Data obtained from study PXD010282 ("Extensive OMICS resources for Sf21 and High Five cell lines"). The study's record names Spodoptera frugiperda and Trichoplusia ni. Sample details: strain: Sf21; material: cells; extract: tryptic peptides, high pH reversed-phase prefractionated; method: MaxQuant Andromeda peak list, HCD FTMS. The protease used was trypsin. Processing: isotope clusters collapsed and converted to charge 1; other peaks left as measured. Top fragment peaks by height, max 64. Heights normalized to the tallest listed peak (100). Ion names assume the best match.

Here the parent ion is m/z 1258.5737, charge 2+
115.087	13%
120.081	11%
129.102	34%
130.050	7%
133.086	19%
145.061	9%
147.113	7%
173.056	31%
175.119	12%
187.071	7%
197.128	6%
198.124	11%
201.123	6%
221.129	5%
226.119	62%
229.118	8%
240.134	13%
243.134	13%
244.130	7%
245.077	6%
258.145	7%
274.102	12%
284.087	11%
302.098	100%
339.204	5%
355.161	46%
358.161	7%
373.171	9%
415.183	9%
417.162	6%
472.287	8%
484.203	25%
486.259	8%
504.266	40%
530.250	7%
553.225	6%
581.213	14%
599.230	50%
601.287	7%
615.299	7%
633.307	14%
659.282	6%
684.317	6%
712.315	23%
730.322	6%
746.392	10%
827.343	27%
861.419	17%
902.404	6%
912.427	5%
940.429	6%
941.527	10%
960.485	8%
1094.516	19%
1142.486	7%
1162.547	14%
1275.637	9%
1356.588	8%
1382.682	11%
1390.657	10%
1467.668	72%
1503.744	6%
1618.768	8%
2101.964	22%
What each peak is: 302.098 (b(3)) | 599.230 (int(PQEED)) | 355.161 (int(PQE)) | 504.266 (y(4)) | 173.056 (b(2)) | 484.203 (int(PQEE)) | 712.315 (int(PQEEDI)) | 2101.964 (y(18)) | 861.419 (y(7)) | 633.307 (y(5)) | 1162.547 (y(10)) | 243.134 (y(2)-H2O) | 274.102 (a(3)) | 284.087 (b(3)-H2O) | 1390.657 (y(12)) | 746.392 (y(6)) | 1275.637 (y(11)) | 145.061 (a(2)) | 373.171 (int(EKD)) | 415.183 (b(4)) | 486.259 (y(4)-H2O) | 1618.768 (y(14)) | 960.485 (y(8)) | 615.299 (y(5)-H2O) | 358.161 (y(3)-H2O) | 1503.744 (y(13)) | 417.162 (int(SDVD)) | 339.204 (int(LPQ))
Likeliest peptide: DGELPQEEDIDLSDVDLEKDEL (almost certain, 99%)
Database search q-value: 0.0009; Observed mass: 2515.133 Da